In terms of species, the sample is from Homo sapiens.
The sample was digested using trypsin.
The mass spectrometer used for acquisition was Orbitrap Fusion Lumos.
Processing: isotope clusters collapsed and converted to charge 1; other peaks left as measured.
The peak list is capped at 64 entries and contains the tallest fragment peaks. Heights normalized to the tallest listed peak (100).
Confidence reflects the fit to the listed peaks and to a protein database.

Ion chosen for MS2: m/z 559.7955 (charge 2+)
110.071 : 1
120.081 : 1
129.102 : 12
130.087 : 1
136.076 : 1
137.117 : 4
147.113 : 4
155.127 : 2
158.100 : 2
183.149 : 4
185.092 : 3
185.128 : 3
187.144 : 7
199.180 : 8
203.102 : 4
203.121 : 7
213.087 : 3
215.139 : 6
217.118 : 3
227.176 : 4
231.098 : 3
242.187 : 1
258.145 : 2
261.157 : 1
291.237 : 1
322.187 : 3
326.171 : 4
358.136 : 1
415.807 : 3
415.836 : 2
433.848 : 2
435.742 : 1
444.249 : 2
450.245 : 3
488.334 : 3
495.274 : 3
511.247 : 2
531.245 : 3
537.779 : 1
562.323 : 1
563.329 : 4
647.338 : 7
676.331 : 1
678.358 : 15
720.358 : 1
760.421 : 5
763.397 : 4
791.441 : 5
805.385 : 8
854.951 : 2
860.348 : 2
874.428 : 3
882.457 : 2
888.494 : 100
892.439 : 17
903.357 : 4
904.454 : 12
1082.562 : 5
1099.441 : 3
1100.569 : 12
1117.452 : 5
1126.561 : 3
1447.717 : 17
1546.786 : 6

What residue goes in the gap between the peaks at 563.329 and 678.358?
The gap equals 115.029 and corresponds to aspartate (D), which has a residue mass of 115.027.

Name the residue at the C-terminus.
The residue is arginine (R).

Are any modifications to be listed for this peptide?
Yes. Modification entry: a heavy SILAC label on R9.

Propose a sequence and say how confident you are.
ETPLDLQHR(+10)
Conf.: confident, 99%

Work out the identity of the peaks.
y1 (185.128), y2 (322.187), y3 (450.245), y4 (563.329), y5 (678.358), y6 (791.441), y7 (888.494), y8^2+ (495.274), b2 (231.098), y7-H2O^2+ (435.742), b2-H2O (213.087), a2 (203.102), internal PLD (326.171), imm H (110.071)

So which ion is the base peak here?
That's y7 at m/z 888.494, in other words the last 7 residues (PLDLQHR), charge 1+.